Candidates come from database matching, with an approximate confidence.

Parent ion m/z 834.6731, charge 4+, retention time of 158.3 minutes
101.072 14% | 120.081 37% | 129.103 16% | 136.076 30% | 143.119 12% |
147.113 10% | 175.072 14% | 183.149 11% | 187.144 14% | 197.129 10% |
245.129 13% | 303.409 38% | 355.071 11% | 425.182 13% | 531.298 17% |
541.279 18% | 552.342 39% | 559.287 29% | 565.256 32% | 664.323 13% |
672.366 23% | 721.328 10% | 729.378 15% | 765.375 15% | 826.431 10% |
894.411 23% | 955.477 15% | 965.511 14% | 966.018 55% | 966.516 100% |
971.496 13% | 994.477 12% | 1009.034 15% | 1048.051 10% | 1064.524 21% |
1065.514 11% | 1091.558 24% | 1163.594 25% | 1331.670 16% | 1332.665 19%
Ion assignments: y5+ 565.256; y6+ +V 664.323; y7+ +T 765.375; y8+ +E 894.411; y10+ +AV 1064.524; y13+ +PGI 1331.670; y25++ 1332.665; b6+ 672.366; b7+ +G 729.378; b9+ +EL 971.496; y2-NH3+ 245.129; y20-NH3++ 1065.514; b18-NH3++ 994.477; b22-NH3++ 1163.594; Q immonium 101.072; F immonium 120.081; Y immonium 136.076
Ranked matches: {"LEDKVSGELFAQAPVEQYPGIAVETVTDSSR": "90%"}
Modified residues: none | Chemical formula: C146H231N37O52 | Calculated monoisotopic mass: 3334.6569 Da | Explained intensity: 40% | Backbone bonds with an ion: 9 of 30 | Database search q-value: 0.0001 | Source protein: Adaptin ear-binding coat-associated protein 1 (NECAP1, Q8NC96) | Residues: 60-90 | Organism: Homo sapiens

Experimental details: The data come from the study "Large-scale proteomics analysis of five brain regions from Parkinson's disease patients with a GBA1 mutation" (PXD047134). The sample under study is from Homo sapiens. Experimental condition: material: brain tissue; clinical group: idiopathic Parkinson's disease. Digestion protease: trypsin. Spectra from Q Exactive HF, fragmentation method HCD.